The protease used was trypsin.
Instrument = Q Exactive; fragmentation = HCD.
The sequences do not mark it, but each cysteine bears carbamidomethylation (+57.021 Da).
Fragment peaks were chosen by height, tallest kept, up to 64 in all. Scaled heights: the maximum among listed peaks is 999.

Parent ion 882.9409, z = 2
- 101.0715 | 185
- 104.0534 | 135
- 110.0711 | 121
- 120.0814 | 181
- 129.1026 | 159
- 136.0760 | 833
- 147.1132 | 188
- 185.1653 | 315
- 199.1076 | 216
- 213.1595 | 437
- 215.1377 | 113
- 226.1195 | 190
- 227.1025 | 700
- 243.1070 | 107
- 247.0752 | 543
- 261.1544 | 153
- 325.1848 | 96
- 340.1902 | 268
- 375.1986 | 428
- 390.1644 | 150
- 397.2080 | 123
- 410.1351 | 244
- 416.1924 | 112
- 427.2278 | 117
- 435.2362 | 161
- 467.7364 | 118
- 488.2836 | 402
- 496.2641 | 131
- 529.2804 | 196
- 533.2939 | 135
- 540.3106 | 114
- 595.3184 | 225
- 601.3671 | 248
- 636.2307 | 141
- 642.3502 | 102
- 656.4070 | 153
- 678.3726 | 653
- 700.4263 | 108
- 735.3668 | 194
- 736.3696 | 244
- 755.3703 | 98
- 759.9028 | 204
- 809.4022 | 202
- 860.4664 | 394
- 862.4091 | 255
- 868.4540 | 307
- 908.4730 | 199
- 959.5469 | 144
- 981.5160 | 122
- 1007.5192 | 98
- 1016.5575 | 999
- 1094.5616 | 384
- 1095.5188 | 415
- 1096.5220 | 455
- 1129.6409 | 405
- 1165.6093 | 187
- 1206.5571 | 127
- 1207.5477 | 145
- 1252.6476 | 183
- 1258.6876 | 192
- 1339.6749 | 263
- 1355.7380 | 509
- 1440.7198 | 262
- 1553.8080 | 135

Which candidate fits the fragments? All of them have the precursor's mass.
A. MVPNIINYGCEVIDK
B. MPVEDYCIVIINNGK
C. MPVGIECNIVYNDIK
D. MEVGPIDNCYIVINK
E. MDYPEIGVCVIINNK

E.

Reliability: 99%
What each peak is: y9 = 1016.5575 | immonium Y = 136.0760 | PE internal = 227.1025 | y12(2+) = 678.3726 | b2 = 247.0752 | y12 = 1355.7380 | y3 = 375.1986 | y10 = 1129.6409 | y4 = 488.2836 | y7 = 860.4664 | y5 = 601.3671 | b3 = 410.1351 | PE-CO internal = 199.1076 | y13(2+) = 759.9028 | y11 = 1258.6876 | y1 = 147.1132 | y1-H2O = 129.1026 | y2 = 261.1544 | YPE internal = 390.1644 | b5 = 636.2307 | immonium M = 104.0534 | PEIG internal = 397.2080
Likely co-fragmented peptide: LVLTSSASVVFEGTDIK, 2+, precursor 883.48. Ions: b2 = 213.1595 | y5 = 533.2939 | y7 = 809.4022 | y8 = 908.4730 | y11 = 1165.6093 | y12 = 1252.6476 | y13 = 1339.6749 | y14 = 1440.7198 | y15 = 1553.8080